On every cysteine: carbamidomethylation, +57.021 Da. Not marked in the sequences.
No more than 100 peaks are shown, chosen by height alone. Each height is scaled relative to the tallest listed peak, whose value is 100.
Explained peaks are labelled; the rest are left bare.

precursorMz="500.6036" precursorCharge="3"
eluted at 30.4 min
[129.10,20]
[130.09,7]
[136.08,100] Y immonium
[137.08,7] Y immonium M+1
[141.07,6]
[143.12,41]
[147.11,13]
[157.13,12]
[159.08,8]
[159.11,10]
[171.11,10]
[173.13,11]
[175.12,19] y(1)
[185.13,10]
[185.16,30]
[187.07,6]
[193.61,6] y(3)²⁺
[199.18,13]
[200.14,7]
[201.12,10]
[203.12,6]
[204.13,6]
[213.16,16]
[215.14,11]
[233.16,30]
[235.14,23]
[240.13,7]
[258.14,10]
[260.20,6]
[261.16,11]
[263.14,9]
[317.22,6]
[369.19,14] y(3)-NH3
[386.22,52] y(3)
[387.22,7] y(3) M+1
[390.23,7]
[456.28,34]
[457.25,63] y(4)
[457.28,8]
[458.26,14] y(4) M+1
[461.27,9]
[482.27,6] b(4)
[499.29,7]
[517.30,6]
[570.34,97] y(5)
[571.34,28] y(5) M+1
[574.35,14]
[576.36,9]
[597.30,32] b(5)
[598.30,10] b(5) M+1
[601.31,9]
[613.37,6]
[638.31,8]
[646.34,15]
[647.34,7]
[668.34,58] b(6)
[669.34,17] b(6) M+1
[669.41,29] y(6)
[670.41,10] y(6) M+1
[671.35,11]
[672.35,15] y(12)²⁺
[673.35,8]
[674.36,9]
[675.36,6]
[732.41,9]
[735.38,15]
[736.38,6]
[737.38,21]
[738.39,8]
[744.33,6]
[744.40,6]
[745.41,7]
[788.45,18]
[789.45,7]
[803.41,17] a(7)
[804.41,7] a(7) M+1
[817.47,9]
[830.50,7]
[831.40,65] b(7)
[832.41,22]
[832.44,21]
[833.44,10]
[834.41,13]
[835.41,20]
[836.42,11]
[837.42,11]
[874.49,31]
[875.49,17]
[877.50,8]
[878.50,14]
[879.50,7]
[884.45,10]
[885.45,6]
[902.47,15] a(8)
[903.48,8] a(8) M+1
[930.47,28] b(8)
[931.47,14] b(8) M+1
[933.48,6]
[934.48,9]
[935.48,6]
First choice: RIPDDAYVIAPNR 0.99
Modifications: none | Backbone bonds with an ion: 9 of 12 | Neutral mass: 1498.789 Da | Residues the ladder does not order: I2-D4, P11-N12

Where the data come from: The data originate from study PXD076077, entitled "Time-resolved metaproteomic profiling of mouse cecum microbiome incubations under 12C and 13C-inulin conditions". enzyme=trypsin. Peptides were fragmented with HCD and the spectra were recorded on Orbitrap Fusion.